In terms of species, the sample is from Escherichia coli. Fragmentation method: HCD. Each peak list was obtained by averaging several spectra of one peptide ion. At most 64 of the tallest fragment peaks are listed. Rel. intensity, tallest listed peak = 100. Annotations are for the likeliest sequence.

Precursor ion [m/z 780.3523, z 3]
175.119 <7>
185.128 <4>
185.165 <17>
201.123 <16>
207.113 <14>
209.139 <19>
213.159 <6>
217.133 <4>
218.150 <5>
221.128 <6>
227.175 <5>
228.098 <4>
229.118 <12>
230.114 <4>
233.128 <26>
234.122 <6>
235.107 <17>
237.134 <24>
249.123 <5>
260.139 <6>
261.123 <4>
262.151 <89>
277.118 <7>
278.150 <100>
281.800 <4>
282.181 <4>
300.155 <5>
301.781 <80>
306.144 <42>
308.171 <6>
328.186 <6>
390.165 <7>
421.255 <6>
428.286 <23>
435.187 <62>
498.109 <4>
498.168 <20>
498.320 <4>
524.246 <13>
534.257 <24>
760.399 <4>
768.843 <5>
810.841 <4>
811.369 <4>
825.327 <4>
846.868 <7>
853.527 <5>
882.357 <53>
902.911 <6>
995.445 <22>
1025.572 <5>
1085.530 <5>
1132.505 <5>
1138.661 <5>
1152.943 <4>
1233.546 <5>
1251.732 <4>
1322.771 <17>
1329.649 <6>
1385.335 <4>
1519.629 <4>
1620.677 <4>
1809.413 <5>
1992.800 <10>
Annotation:
y1+ +R	175.119
y2+ +S	262.151
y4+ +FD	524.246
y7+ +GED	825.327
y8+ +G	882.357
y9+ +L	995.445
y10+ +H	1132.505
y11+ +T	1233.546
y14+ +NGD	1519.629
y15+ +T	1620.677
y15++	810.841
y17++ +LA	902.911
internal HLG	308.171
Ranking:
- (+58.01)-TFEVLATNGDTHLGGEDFDSR [confident, 99%]
PTMs: carboxymethylation on the N-terminus
Formula: C99H147N27O39
Species: Escherichia coli
Stretches of unproven order: T1-V4, L5-A6, N8-D10, G15-D17, F18-D19